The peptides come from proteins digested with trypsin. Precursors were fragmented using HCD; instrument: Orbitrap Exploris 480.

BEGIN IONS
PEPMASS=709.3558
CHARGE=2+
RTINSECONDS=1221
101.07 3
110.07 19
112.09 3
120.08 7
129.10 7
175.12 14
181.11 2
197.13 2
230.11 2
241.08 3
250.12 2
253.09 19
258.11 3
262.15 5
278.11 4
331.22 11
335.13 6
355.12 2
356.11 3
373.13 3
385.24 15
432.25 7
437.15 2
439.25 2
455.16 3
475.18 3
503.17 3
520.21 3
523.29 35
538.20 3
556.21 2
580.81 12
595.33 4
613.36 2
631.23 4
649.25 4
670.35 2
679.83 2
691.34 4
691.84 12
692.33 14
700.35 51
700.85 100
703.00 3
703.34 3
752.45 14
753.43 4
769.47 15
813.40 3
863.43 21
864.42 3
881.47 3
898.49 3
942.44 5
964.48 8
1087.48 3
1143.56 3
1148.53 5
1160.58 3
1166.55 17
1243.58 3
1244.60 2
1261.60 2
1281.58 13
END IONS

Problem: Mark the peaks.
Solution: 175.12 [y1], 331.22 [y2], 769.47 [y6], 385.24 [y6++], 898.49 [y7], 523.29 [y8++], 580.81 [y9++], 258.11 [b2], 373.13 [b3], 520.21 [b4], 649.25 [b5], 1087.48 [b9], 1243.58 [b10], 752.45 [y6-NH3], 881.47 [y7-NH3], 1143.56 [y9-NH3], 241.08 [b2-NH3], 355.12 [b3-H2O], 356.11 [b3-NH3], 503.17 [b4-NH3], 631.23 [b5-H2O], 101.07 [a1], 230.11 [a2], 700.35 [precursor-H2O++], 700.85 [precursor-NH3++], 197.13 [int PV], 439.25 [int EPVL], 112.09 [Imm-R-NH3], 120.08 [Imm-F]

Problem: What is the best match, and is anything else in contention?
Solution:
* QEDFEPVLERR, probability 90%

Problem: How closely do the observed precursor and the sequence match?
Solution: The theoretical m/z is 709.3571, which gives an error of -1.9 ppm.

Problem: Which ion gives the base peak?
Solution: m/z 700.85 is labelled precursor-NH3++, which refers to the whole peptide after loss of ammonia.

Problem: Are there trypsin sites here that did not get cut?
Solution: 1 missed: after R10.

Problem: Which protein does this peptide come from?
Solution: CO-methylating acetyl-CoA synthase (cdhC, A0A6N7IV95, Desulfofundulus thermobenzoicus), residues 394 to 404 (not unique: other genes encoding it, 2).